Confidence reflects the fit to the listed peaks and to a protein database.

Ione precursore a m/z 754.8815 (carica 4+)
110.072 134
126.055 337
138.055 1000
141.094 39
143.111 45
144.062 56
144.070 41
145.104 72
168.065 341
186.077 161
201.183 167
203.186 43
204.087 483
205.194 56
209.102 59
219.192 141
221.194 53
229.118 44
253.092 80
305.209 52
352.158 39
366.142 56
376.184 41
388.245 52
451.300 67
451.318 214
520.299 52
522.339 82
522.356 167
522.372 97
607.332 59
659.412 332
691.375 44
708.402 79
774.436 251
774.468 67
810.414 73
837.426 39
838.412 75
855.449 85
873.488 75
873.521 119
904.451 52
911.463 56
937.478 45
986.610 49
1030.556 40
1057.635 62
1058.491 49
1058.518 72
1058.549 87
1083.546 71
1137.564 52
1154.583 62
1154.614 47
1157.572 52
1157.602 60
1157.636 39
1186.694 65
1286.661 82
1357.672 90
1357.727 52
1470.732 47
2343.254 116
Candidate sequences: not identified

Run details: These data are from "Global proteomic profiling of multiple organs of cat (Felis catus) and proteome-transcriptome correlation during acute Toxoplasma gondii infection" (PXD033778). The sample was sourced from Felis catus. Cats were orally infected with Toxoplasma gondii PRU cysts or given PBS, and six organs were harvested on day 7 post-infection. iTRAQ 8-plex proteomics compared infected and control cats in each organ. Recorded for this sample: time: 7 days post-infection. enzyme=trypsin. Run on TripleTOF 5600.